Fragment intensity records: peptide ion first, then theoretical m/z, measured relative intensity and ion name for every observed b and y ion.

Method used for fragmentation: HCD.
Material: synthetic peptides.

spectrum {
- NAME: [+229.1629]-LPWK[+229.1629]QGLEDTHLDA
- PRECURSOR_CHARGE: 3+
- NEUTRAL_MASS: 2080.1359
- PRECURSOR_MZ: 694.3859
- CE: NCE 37
| m/z | I | Annotation |
| :-: | :-: | :-: |
| 205.08 | 50 | y2 |
| 318.17 | 20 | y3 |
| 343.25 | 470 | b1 |
| 455.22 | 60 | y4 |
| 492.33 | 140 | b4^2 |
| 556.27 | 60 | y5 |
| 556.36 | 130 | b5^2 |
| 584.87 | 160 | b6^2 |
| 626.39 | 60 | b3 |
| 641.41 | 200 | b7^2 |
| 705.93 | 140 | b8^2 |
| 763.44 | 1000 | b9^2 |
| 813.97 | 630 | b10^2 |
| 869.95 | 40 | y13^2 |
| 882.50 | 40 | b11^2 |
}

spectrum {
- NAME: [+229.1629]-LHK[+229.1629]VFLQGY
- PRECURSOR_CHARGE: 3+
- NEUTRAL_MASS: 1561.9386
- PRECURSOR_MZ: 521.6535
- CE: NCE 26
| m/z | I | Annotation |
| :-: | :-: | :-: |
| 182.08 | 229 | y1 |
| 239.10 | 289 | y2 |
| 240.66 | 12 | b2^2 |
| 343.25 | 24 | b1 |
| 367.16 | 96 | y3 |
| 419.29 | 133 | b3^2 |
| 468.82 | 385 | b4^2 |
| 480.25 | 36 | y4 |
| 480.31 | 12 | b2 |
| 542.36 | 855 | b5^2 |
| 598.90 | 1000 | b6^2 |
| 627.31 | 12 | y5 |
| 662.93 | 916 | b7^2 |
| 691.44 | 398 | b8^2 |
}

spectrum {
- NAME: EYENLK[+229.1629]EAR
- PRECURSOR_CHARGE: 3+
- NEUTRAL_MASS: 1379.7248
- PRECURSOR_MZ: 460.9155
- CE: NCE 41
| m/z | I | Annotation |
| :-: | :-: | :-: |
| 175.12 | 900 | y1 |
| 246.16 | 1000 | y2 |
| 293.11 | 50 | b2 |
| 366.73 | 350 | y4^2 |
| 375.20 | 290 | y3 |
| 423.27 | 260 | y5^2 |
| 480.30 | 330 | y6^2 |
| 544.82 | 270 | y7^2 |
| 626.35 | 50 | y8^2 |
}

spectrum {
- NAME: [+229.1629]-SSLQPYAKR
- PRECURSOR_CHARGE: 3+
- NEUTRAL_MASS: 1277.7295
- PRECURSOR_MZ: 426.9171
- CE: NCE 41
| m/z | I | Annotation |
| :-: | :-: | :-: |
| 175.12 | 800 | y1 |
| 317.20 | 150 | b1 |
| 374.25 | 170 | y3 |
| 404.23 | 1000 | b2 |
| 517.32 | 400 | b3 |
| 537.31 | 220 | y4 |
| 634.37 | 450 | y5 |
| 645.38 | 130 | b4 |
}

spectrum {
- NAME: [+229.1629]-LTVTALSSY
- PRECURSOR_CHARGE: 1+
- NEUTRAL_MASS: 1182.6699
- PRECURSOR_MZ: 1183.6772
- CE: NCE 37
| m/z | I | Annotation |
| :-: | :-: | :-: |
| 182.08 | 10 | y1 |
| 269.11 | 20 | y2 |
| 343.25 | 560 | b1 |
| 444.30 | 950 | b2 |
| 543.37 | 590 | b3 |
| 644.42 | 1000 | b4 |
| 715.46 | 700 | b5 |
| 828.54 | 230 | b6 |
| 915.57 | 80 | b7 |
| 1002.60 | 10 | b8 |
}

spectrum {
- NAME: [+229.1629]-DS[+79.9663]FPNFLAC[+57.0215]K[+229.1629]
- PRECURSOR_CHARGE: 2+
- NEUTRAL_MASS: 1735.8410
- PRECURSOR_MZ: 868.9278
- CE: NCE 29
| m/z | I | Annotation |
| :-: | :-: | :-: |
| 345.20 | 950 | b1 |
| 376.28 | 480 | y1 |
| 512.20 | 460 | b2 |
| 536.31 | 400 | y2 |
| 539.80 | 50 | y7^2 |
| 607.34 | 520 | y3 |
| 659.26 | 70 | b3 |
| 720.43 | 250 | y4 |
| 867.50 | 190 | y5 |
| 981.54 | 80 | y6 |
| 1017.43 | 70 | b6 |
| 1078.59 | 1000 | y7 |
| 1130.51 | 110 | b7 |
| 1225.66 | 450 | y8 |
}

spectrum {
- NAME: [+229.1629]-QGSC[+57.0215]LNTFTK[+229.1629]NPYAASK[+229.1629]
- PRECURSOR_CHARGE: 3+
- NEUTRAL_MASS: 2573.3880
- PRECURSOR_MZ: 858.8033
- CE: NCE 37
| m/z | I | Annotation |
| :-: | :-: | :-: |
| 120.08 | 56 | Imm-F |
| 358.23 | 444 | b1 |
| 376.28 | 722 | y1 |
| 415.25 | 111 | b2 |
| 463.31 | 333 | y2 |
| 502.28 | 111 | b3 |
| 534.34 | 389 | y3 |
| 605.38 | 333 | y4 |
| 662.31 | 167 | b4 |
| 668.90 | 111 | y8^2 |
| 719.43 | 167 | y9^2 |
| 768.45 | 167 | y5 |
| 775.40 | 111 | b5 |
| 792.96 | 56 | y10^2 |
| 798.43 | 278 | b10^2 |
| 843.48 | 56 | y11^2 |
| 855.46 | 722 | b11^2 |
| 865.50 | 1000 | y6 |
| 889.44 | 167 | b6 |
| 900.51 | 56 | y12^2 |
| 903.98 | 56 | b12^2 |
| 979.54 | 278 | y7 |
| 985.51 | 111 | b13^2 |
| 1021.03 | 56 | b14^2 |
| 1100.07 | 56 | b16^2 |
| 1109.09 | 111 | y16^2 |
| 1137.56 | 111 | b8 |
}

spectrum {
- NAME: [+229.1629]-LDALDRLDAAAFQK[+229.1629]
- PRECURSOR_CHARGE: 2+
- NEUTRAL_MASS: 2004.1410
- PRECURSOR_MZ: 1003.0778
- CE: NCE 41
| m/z | I | Annotation |
| :-: | :-: | :-: |
| 343.25 | 330 | b1 |
| 376.28 | 1000 | y1 |
| 458.28 | 700 | b2 |
| 504.33 | 260 | y2 |
| 529.32 | 340 | b3 |
| 571.32 | 100 | b8^2 |
| 624.87 | 500 | y9^2 |
| 642.40 | 110 | b4 |
| 651.40 | 310 | y3 |
| 722.44 | 280 | y4 |
| 757.43 | 450 | b5 |
| 774.44 | 830 | y12^2 |
| 793.48 | 140 | y5 |
| 864.51 | 530 | y6 |
| 979.54 | 110 | y7 |
| 1141.64 | 500 | b8 |
| 1248.73 | 100 | y9 |
}

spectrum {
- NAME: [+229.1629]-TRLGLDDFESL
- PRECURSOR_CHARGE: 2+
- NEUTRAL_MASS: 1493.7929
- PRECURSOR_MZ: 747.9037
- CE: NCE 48
| m/z | I | Annotation |
| :-: | :-: | :-: |
| 132.10 | 350 | y1 |
| 219.13 | 210 | y2 |
| 331.22 | 170 | b1 |
| 385.76 | 40 | b5^2 |
| 443.27 | 730 | b6^2 |
| 487.32 | 90 | b2 |
| 500.78 | 1000 | b7^2 |
| 574.32 | 40 | b8^2 |
| 600.40 | 20 | b3 |
| 638.84 | 20 | b9^2 |
| 657.42 | 50 | b4 |
| 770.51 | 60 | b5 |
| 885.54 | 190 | b6 |
| 1000.56 | 260 | b7 |
}

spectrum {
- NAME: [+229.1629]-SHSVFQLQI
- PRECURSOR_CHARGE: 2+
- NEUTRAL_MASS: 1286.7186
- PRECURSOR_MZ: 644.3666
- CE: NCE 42
| m/z | I | Annotation |
| :-: | :-: | :-: |
| 132.10 | 60 | y1 |
| 260.16 | 60 | y2 |
| 317.20 | 170 | b1 |
| 320.68 | 520 | b4^2 |
| 394.22 | 250 | b5^2 |
| 454.26 | 430 | b2 |
| 458.25 | 200 | b6^2 |
| 514.79 | 20 | b7^2 |
| 541.29 | 1000 | b3 |
| 640.36 | 830 | b4 |
| 787.43 | 540 | b5 |
| 915.49 | 260 | b6 |
| 1028.57 | 20 | b7 |
}

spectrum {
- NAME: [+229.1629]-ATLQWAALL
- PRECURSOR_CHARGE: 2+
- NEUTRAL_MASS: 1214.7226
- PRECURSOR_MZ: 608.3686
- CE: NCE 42
| m/z | I | Annotation |
| :-: | :-: | :-: |
| 132.10 | 20 | y1 |
| 245.19 | 80 | y2 |
| 301.21 | 50 | b1 |
| 402.26 | 170 | b2 |
| 515.34 | 320 | b3 |
| 643.40 | 1000 | b4 |
| 829.48 | 160 | b5 |
| 900.51 | 150 | b6 |
| 971.55 | 70 | b7 |
}

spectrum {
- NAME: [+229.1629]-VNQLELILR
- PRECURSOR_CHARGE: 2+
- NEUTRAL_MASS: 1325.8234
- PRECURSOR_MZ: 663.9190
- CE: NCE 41
| m/z | I | Annotation |
| :-: | :-: | :-: |
| 175.12 | 850 | y1 |
| 288.20 | 140 | y2 |
| 329.24 | 270 | b1 |
| 401.29 | 70 | y3 |
| 443.28 | 210 | b2 |
| 514.37 | 310 | y4 |
| 571.34 | 570 | b3 |
| 643.41 | 90 | y5 |
| 684.42 | 310 | b4 |
| 756.50 | 90 | y6 |
| 813.47 | 1000 | b5 |
| 884.56 | 80 | y7 |
| 926.55 | 480 | b6 |
| 998.60 | 280 | y8 |
| 1039.63 | 100 | b7 |
}

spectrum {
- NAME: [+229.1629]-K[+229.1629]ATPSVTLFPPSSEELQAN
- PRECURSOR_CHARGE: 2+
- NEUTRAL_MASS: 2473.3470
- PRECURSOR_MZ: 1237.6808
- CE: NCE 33
| m/z | I | Annotation |
| :-: | :-: | :-: |
| 133.06 | 40 | y1 |
| 332.16 | 30 | y3 |
| 445.24 | 20 | y4 |
| 587.43 | 120 | b1 |
| 658.47 | 100 | b2 |
| 702.44 | 350 | b9^2 |
| 750.96 | 40 | b10^2 |
| 759.51 | 300 | b3 |
| 943.60 | 50 | b5 |
| 951.04 | 30 | b14^2 |
| 974.44 | 40 | y9 |
| 1015.56 | 60 | b15^2 |
| 1042.67 | 150 | b6 |
| 1071.50 | 680 | y10 |
| 1136.14 | 20 | b17^2 |
| 1143.71 | 190 | b7 |
| 1171.65 | 20 | b18^2 |
| 1218.56 | 20 | y11 |
| 1256.80 | 450 | b8 |
| 1403.87 | 1000 | b9 |
}

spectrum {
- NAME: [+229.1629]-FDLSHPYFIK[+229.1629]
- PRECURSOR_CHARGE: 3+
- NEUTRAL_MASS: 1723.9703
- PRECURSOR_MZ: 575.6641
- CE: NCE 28
| m/z | I | Annotation |
| :-: | :-: | :-: |
| 376.28 | 300 | y1 |
| 415.22 | 350 | b5^2 |
| 448.78 | 1000 | y5^2 |
| 463.75 | 70 | b6^2 |
| 489.36 | 320 | y2 |
| 492.27 | 120 | b2 |
| 517.31 | 30 | y6^2 |
| 545.28 | 290 | b7^2 |
| 605.35 | 60 | b3 |
| 617.36 | 70 | y8^2 |
| 618.82 | 160 | b8^2 |
| 636.43 | 670 | y3 |
| 675.36 | 70 | b9^2 |
| 692.38 | 350 | b4 |
| 799.49 | 230 | y4 |
| 829.44 | 700 | b5 |
| 896.54 | 330 | y5 |
}